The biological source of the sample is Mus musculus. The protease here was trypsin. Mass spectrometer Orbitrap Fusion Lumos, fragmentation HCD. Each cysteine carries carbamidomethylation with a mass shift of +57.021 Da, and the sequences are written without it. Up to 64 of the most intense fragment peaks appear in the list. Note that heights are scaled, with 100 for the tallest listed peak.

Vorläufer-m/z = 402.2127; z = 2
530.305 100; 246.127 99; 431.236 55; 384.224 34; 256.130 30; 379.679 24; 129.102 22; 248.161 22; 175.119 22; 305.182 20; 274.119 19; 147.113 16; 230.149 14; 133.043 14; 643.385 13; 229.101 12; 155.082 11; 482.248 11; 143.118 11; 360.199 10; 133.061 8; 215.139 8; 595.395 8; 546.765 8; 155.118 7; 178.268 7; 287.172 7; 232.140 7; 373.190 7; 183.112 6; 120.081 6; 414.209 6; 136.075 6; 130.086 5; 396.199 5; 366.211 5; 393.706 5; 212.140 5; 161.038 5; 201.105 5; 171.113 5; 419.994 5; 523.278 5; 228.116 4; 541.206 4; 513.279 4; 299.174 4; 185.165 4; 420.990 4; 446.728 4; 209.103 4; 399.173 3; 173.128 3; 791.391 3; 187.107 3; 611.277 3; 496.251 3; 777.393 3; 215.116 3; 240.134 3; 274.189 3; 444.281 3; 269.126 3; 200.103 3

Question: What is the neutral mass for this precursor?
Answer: With 1.00728 as the proton mass, (m/z − 1.00728) × 2 = 802.411 Da.

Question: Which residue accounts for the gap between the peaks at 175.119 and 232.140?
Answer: Measured gap 57.021 versus residue mass 57.021: a match to glycine (G).

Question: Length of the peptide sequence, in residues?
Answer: A total of 7 residues.

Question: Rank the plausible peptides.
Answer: CLVAQGR (near certain)

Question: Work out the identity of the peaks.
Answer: 530.31 y5, 246.13 a2, 431.24 y4, 175.12 y1, 274.12 b2, 133.04 a1, 643.39 y6, 143.12 internal VA-CO, 360.20 y3, 232.14 y2, 373.19 b3, 414.21 y4-NH3, 171.11 internal VA, 513.28 y5-NH3, 215.12 y2-NH3, 200.10 internal AQ

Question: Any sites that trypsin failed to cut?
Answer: No site was missed.

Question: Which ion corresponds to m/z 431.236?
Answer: That peak, m/z 431.236, is y4: the last 4 residues (AQGR), charge 1+.

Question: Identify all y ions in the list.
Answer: y1, y2, y3, y4, y5 and y6.